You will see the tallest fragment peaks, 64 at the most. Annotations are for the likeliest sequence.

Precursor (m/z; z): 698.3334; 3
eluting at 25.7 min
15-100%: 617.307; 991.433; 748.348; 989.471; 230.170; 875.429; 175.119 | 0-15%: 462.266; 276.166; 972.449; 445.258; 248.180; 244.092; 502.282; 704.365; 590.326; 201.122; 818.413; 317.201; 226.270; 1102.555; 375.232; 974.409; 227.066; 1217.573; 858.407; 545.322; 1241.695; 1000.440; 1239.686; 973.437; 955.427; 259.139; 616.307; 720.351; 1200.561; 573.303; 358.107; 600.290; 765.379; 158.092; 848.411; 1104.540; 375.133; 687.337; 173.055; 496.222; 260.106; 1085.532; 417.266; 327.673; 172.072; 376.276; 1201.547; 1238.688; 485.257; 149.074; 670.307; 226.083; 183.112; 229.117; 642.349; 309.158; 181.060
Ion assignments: {"175.119": "y1", "276.166": "y2", "375.232": "y3", "462.266": "y4", "590.326": "y5", "704.365": "y6", "818.413": "y7", "875.429": "y8", "989.471": "y9", "1102.555": "y10", "1217.573": "y11", "317.201": "b1", "445.258": "b2", "502.282": "b3", "617.307": "b4", "748.348": "b5", "991.433": "b7", "158.092": "y1-NH3", "259.139": "y2-NH3", "573.303": "y5-NH3", "687.337": "y6-NH3", "972.449": "y9-NH3", "1085.532": "y10-NH3", "485.257": "b3-NH3", "974.409": "b7-NH3", "1200.561": "b9-H2O", "417.266": "a2", "720.351": "a5", "172.072": "internal NG", "173.055": "internal GD", "183.112": "internal VT-H2O", "201.122": "internal VT", "229.117": "internal DL", "244.092": "internal QD", "260.106": "internal MQ", "375.133": "internal DMQ", "230.170": "whole tag"}
Likeliest peptide: [+229.1629]-SQGDMQDLNGNNQSVTR, probability 99%
PTMs: a TMT 6/10/11-plex tag on the N-terminus
Calculated monoisotopic mass: 2091.9806 Da
Mass error: -1.1 ppm
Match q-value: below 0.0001
From protein: Signal transducer and activator of transcription 3 (STAT3, P40763)
Species: Homo sapiens
Measured neutral mass: 2091.978 Da

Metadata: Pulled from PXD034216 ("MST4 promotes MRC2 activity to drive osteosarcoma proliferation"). The analysed material came from Homo sapiens. Sample conditions: strain: SaOS-2; material: osteosarcoma cells; tmt mix: MST4 overexpression and empty vector control, three replicates each. Digestion of the proteins employed trypsin. Spectra were recorded on Orbitrap Fusion using HCD fragmentation.